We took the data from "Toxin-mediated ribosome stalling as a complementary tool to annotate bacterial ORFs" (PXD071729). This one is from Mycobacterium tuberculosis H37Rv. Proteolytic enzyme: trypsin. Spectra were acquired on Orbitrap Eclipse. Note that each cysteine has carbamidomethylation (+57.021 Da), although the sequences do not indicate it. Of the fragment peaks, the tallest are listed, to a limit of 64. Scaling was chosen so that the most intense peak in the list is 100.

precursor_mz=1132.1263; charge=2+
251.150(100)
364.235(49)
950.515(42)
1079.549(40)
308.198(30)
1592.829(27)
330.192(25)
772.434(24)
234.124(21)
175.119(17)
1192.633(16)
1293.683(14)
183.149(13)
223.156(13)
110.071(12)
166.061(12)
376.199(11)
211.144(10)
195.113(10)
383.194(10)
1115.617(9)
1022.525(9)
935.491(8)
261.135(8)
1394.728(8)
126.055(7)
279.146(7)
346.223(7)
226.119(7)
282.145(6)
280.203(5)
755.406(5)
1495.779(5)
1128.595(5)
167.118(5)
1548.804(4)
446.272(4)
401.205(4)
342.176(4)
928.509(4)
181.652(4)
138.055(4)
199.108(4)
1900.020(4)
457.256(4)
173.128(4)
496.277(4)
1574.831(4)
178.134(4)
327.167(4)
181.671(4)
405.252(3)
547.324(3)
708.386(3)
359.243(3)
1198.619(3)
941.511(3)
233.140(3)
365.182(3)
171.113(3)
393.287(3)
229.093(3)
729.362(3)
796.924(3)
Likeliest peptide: LHLPPLPTTTIGSYPQTSAIR [near certain, 99%]
Modifications: none | Explained intensity: 74% | Cleavages seen: 15 of 20 | Protein: 5-methyltetrahydropteroyltriglutamate--homocysteine methyltransferase (metE, P9WK07) | Residues: 427-447 | Taxon: Mycobacterium tuberculosis | Neutral mass: 2262.238 Da | Residues whose order the peaks leave open: L1-H2, P4-L6, P15-Q16, A19-I20
Matched peaks: 110.071 is H immonium | 167.118 is PP-CO internal | 171.113 is IG internal | 175.119 is y1 | 183.149 is LP-CO internal | 195.113 is PP internal | 199.108 is PT internal | 211.144 is LP internal | 223.156 is a2 | 226.119 is PQ internal | 233.140 is b2-H2O | 251.150 is b2 | 308.198 is LPP internal | 327.167 is PQT internal | 346.223 is b3-H2O | 359.243 is y3 | 364.235 is b3 | 401.205 is PTTT internal | 405.252 is PPLP internal | 446.272 is y4 | 547.324 is y5 | 755.406 is y7-NH3 | 772.434 is y7 | 796.924 is y15 2+ | 935.491 is y8 | 941.511 is y18-H2O 2+ | 950.515 is y18 2+ | 1022.525 is y9 | 1079.549 is y10 | 1192.633 is y11 | 1293.683 is y12 | 1394.728 is y13 | 1495.779 is y14 | 1574.831 is y15-H2O | 1592.829 is y15 | 1900.020 is y18